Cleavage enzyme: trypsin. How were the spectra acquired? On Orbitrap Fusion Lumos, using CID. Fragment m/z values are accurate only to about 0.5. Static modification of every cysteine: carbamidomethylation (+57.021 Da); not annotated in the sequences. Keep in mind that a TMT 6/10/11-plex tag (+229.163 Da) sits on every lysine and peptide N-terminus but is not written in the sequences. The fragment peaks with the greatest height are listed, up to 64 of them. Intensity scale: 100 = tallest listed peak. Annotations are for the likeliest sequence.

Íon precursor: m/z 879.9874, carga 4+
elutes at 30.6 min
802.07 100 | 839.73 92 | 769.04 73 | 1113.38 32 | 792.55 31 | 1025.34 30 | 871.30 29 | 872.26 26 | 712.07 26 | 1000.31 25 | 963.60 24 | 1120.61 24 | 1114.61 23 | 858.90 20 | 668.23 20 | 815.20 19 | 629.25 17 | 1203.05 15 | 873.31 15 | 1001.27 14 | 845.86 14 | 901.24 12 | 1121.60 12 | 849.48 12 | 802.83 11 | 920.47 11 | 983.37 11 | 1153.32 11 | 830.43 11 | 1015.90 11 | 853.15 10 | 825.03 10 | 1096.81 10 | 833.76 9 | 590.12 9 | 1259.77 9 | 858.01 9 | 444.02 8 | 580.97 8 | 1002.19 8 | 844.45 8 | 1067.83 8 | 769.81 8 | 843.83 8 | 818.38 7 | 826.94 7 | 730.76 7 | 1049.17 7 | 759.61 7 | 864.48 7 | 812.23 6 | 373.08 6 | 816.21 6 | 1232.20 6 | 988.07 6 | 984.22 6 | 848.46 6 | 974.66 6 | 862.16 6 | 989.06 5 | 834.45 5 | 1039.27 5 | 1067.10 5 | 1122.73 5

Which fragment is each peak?
373.08: y3 +PTR
444.02: y4 +A
629.25: y6 +GQ
815.20: y8 +GE
872.26: y9 +G
1000.31: y10 +Q
1113.38: y11 +L
1232.20: y21²⁺
712.07: b13³⁺
1153.32: b15²⁺ +GN
769.04: b15³⁺
1203.05: b16²⁺ +V
802.07: b16³⁺
963.60: b21³⁺
1025.34: b23³⁺ +GQ
830.43: y16-H2O²⁺
839.73: y16²⁺ or b17³⁺
920.47: b11²⁺ or b20³⁺
816.21: y8+i
873.31: y9+i
1001.27: y10+i

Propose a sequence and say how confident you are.
AGIPKEEVKEAYMGNVLQGGEGQAPTR - 0.99

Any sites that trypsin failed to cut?
2 missed: after K5 and K9.

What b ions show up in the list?
b13, b15, b16, b21 and b23.

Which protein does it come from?
Acetyl-CoA acetyltransferase, mitochondrial (ACAT1, P24752), residues 79 to 105.